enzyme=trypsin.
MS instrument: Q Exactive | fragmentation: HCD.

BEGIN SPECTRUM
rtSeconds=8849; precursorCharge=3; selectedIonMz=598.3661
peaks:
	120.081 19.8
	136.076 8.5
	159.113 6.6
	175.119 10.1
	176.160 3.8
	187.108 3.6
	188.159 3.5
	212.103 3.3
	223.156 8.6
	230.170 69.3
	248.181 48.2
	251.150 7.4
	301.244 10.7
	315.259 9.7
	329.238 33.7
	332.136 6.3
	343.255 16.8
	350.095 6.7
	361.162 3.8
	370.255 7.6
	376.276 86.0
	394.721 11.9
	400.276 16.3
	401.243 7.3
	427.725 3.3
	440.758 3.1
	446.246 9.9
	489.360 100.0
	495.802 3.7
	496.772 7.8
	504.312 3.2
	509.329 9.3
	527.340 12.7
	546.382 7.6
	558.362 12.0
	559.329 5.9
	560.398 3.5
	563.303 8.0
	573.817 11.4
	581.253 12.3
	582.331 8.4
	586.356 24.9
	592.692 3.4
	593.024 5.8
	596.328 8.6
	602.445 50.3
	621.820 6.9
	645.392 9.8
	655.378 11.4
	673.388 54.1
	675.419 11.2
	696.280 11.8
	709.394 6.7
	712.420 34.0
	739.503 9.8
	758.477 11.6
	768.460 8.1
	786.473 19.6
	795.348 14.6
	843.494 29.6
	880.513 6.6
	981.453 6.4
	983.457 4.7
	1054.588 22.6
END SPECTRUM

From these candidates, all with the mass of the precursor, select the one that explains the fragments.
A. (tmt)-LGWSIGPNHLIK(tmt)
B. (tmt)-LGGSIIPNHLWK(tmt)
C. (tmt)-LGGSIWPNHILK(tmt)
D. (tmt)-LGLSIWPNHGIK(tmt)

Candidate A: (tmt)-LGWSIGPNHLIK(tmt). b and y ions with a match: 14 for A, 3 for B, 10 for C and 5 for D.

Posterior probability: 99%
Matched peaks: 376.276 y1, 489.360 y2, 602.445 y3, 739.503 y4, 370.255 y4²⁺, 504.312 y7²⁺, 343.255 b1, 400.276 b2, 586.356 b3, 673.388 b4, 786.473 b5, 843.494 b6, 1054.588 b8, 596.328 b9²⁺, 495.802 y7-NH3²⁺, 655.378 b4-H2O, 768.460 b5-H2O, 315.259 a1, 558.362 a3, 645.392 a4, 758.477 a5, 592.692 parent-NH3³⁺, 212.103 int(PN), 223.156 int(HL-CO), 251.150 int(HL), 230.170 cleaved tag, 593.024 parent-NH3³⁺+i